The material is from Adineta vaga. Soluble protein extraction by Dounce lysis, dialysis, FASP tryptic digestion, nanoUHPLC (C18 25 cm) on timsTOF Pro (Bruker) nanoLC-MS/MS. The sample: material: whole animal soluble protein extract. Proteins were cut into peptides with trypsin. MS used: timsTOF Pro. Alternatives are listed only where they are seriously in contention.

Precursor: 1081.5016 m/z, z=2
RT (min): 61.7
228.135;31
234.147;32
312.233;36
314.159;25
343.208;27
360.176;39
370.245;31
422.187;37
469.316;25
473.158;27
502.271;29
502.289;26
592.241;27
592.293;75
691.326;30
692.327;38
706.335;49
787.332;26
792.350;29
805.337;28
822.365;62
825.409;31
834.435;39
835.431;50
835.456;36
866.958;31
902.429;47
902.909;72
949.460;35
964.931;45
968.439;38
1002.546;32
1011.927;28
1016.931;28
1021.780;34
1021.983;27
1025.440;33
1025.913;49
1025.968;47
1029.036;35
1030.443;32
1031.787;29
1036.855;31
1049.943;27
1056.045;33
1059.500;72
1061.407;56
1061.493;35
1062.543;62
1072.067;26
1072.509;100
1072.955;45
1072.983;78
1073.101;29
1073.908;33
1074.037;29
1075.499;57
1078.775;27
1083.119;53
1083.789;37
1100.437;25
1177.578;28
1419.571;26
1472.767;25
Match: LNMAFNMYDIDKNGSVDSK - 99%
Modifications: none
Elemental formula: C92H144N24O32S2
Theoretical neutral mass: 2160.9820 Da
Precursor error: +3.1 ppm
Cleavages seen: 11 of 18
Residues whose order the peaks leave open: L1-N2, A4-N6, G14-D17, S18-K19
Labelled peaks: 228.135 [b2], 234.147 [y2], 592.293 [y6], 691.326 [b6], 706.335 [y7], 805.337 [b7-NH3], 822.365 [b7], 834.435 [y8], 902.429 [y16++], 949.460 [y9], 964.931 [b17++], 1062.543 [y10], 1072.509 [precursor-H2O++], 1072.983 [precursor-NH3++], 1100.437 [b9], 1177.578 [y11]